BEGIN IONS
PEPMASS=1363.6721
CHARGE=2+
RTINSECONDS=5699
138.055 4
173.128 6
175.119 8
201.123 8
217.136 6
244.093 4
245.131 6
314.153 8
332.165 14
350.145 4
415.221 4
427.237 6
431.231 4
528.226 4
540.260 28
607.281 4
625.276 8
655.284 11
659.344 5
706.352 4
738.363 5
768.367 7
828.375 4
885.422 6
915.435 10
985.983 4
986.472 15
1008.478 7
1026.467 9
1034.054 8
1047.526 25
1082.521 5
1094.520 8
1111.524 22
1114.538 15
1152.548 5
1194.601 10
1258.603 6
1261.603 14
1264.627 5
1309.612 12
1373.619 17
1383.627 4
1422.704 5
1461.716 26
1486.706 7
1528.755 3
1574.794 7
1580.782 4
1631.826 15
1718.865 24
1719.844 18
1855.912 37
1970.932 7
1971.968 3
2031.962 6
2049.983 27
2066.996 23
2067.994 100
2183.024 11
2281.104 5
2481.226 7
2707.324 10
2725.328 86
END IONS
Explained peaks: 175.119 y1 | 540.260 y4 | 655.284 y5 | 768.367 y6 | 915.435 y7 | 986.472 y8 | 1114.538 y9 | 1261.603 y10 | 1461.716 y12 | 1574.794 y13 | 1631.826 y14 | 1718.865 y15 | 1855.912 y16 | 1970.932 y17 | 985.983 y17++ | 2067.994 y18 | 2183.024 y19 | 245.131 b2 | 332.165 b3 | 659.344 b6 | 1008.478 b9 | 1152.548 b11 | 2049.983 y18-H2O | 314.153 b3-H2O | 427.237 b4-H2O | 217.136 a2 | 173.128 int. SL-CO | 201.123 int. SL | 350.145 int. PN(deam)H | 415.221 int. SLVD | 431.231 int. MSLV | 607.281 int. PN(deam)HSGL
Peptide call: IMSLVDPN(deam)HSGLVTFQAFIDFMSR
Est. probability: 99%
Other candidates: none in contention
PTMs: deamidation on N8 | Monoisotopic mass: 2725.3244 Da | Mass error: +1.9 ppm | Intensity explained: 57% | Bond coverage: 18 of 23 | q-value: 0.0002 | Protein: Alpha-actinin-4 (ACTN4, O43707) | Residues: 814-837 | Species: Homo sapiens | Neutral mass: 2725.330 Da

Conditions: Derived from Homo sapiens. The peptides come from proteins digested with trypsin.